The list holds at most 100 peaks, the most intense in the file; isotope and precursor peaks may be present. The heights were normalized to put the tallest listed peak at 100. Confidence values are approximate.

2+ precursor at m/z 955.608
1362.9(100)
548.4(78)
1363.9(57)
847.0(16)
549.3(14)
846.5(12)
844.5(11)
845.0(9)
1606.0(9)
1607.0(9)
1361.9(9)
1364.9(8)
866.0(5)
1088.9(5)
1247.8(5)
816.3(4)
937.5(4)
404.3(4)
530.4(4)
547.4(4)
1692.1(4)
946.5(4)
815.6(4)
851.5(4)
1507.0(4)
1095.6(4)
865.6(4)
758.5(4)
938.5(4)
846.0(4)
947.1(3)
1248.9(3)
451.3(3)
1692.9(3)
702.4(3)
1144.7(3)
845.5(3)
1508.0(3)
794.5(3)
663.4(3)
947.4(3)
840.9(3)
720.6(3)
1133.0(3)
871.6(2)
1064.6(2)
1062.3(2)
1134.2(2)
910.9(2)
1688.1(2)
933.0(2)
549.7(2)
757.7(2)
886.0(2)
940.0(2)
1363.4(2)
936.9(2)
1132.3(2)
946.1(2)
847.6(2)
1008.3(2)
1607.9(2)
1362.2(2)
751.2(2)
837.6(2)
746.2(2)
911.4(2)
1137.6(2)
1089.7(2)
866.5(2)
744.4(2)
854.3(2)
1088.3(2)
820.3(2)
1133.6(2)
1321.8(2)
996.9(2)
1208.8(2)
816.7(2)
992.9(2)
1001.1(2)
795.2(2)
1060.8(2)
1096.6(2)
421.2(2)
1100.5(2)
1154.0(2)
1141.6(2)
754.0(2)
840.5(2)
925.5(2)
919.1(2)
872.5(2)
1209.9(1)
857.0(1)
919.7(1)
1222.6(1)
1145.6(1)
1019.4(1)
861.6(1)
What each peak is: 451.3: y1, 548.4: y2, 663.4: y3, 1095.6: y4, 1507.0: y8, 404.3: b1, 702.4: b4, 815.6: b5, 1247.8: b6, 1362.9: b7, 530.4: y2-H2O, 549.3: y2 M+1, 1096.6: y4 M+1, 1248.9: b6 M+1, 1508.0: y8 M+1
First choice: (itraq8)-VGQLLK(itraq8)DPK(itraq8)
Estimated confidence: high, 99%
Chemical formula: C66[13C]21H152N21[15N]3O22 | Backbone bonds with an ion: 6 of 8 | From protein: ATP synthase peripheral stalk subunit OSCP, mitochondrial (Atp5po, Q06647) | Organism: Rattus norvegicus | Neutral mass: 1909.201 Da

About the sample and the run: The origin of the sample is Rattus norvegicus. Sample conditions: strain: Sprague Dawley; material: primary neonatal cardiomyocytes; treatment: anti-Flag immunoprecipitation; medium: DMEM/F12 with 10% fetal bovine serum; mixed conditions: 3 Flag-MEF2A transfected and 3 non-transfected control IPs. Digested with trypsin. Spectra from Orbitrap Fusion, fragmentation method CID. Fragments were measured at unit resolution, so match them within 0.5 m/z.